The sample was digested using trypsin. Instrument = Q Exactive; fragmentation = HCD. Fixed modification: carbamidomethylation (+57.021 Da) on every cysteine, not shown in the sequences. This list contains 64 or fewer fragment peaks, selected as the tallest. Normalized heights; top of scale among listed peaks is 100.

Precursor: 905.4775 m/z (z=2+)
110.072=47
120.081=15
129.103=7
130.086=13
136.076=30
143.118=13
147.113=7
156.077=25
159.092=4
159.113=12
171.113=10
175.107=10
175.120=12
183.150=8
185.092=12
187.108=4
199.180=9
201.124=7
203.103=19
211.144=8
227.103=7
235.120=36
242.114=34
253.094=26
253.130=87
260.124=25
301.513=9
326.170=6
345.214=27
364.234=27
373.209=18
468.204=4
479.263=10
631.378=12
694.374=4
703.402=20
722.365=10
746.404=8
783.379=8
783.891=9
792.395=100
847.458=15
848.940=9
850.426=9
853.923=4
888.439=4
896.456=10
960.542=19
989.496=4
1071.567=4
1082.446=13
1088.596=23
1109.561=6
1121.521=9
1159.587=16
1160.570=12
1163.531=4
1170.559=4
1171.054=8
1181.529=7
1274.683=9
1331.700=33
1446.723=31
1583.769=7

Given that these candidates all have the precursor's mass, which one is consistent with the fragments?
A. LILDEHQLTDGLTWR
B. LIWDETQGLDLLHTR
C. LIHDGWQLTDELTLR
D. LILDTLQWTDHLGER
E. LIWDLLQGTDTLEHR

LIHDGWQLTDELTLR (C). Matched fragment ions of the b and y series: 4 for A, 4 for B, 16 for C, 4 for D and 4 for E.

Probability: 99%
Identified fragments:
110.07 → imm. H
159.09 → imm. W
175.12 → y1
199.18 → a2
253.09 → int. HD
364.23 → b3
479.26 → b4
631.38 → y5
694.37 → a6
722.37 → b6
746.40 → y6
783.38 → y13-H2O^2
783.89 → y13-NH3^2
792.40 → y13^2
847.46 → y7
848.94 → y14^2
850.43 → b7
960.54 → y8
1071.57 → y9-NH3
1088.60 → y9
1274.68 → y10
1331.70 → y11
1446.72 → y12
1583.77 → y13